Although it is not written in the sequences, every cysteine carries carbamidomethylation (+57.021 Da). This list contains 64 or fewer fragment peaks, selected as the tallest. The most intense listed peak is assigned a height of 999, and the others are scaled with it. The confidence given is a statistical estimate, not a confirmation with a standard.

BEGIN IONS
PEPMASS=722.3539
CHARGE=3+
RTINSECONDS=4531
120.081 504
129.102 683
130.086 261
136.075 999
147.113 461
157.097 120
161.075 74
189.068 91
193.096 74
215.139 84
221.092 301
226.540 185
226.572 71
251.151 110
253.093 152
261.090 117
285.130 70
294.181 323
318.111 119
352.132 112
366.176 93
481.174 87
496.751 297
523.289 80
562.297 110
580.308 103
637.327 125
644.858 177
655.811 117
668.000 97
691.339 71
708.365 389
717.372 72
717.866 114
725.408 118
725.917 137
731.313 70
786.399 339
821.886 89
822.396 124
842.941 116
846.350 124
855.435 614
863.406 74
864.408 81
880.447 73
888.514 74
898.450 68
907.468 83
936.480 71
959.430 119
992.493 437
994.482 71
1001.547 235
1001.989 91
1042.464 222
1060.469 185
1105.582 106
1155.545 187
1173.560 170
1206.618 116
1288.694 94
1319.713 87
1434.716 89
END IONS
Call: YGMELHDLTIHFANTQFK (very high)
Molecular formula: C99H145N25O28S
Intensity explained: 81%
Backbone bonds with an ion: 16 of 17
Residues the ladder does not order: T15-Q16
Assignments: {"imm F": 120.081, "y1-H2O": 129.102, "y1-NH3": 130.086, "imm Y": 136.075, "y1": 147.113, "internal-GM-CO": 161.075, "internal-GM": 189.068, "a2": 193.096, "internal-LT": 215.139, "b2": 221.092, "internal-LH": 251.151, "internal-HD": 253.093, "internal-ME": 261.090, "y2": 294.181, "internal-GME": 318.111, "b3": 352.132, "internal-LHD": 366.176, "b4": 481.174, "y8(2+)": 496.751, "y4": 523.289, "y5": 637.327, "b11(2+)": 655.811, "y17(3+)": 668.000, "y6-NH3": 691.339, "y6": 708.365, "y12(2+)": 717.866, "b6": 731.313, "y13(2+)": 786.399, "b14(2+)": 821.886, "y14(2+)": 842.941, "b7": 846.350, "y7": 855.435, "b15-H2O(2+)": 863.406, "y15-H2O(2+)": 898.450, "y15(2+)": 907.468, "b8": 959.430, "y8": 992.493, "b9-H2O": 1042.464, "b9": 1060.469, "y9": 1105.582, "b10-H2O": 1155.545, "b10": 1173.560, "y10": 1206.618, "y11": 1319.713}

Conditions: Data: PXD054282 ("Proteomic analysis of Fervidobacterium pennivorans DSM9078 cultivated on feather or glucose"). Source species: Fervidobacterium pennivorans DSM 9078. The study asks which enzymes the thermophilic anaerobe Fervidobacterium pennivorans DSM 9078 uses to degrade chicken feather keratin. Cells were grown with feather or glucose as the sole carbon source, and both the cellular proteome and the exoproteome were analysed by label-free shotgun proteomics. Sample conditions: strain: DSM 9078; genome: CP003260. Proteolytic enzyme: trypsin. The peptides were measured on Orbitrap Exploris 480.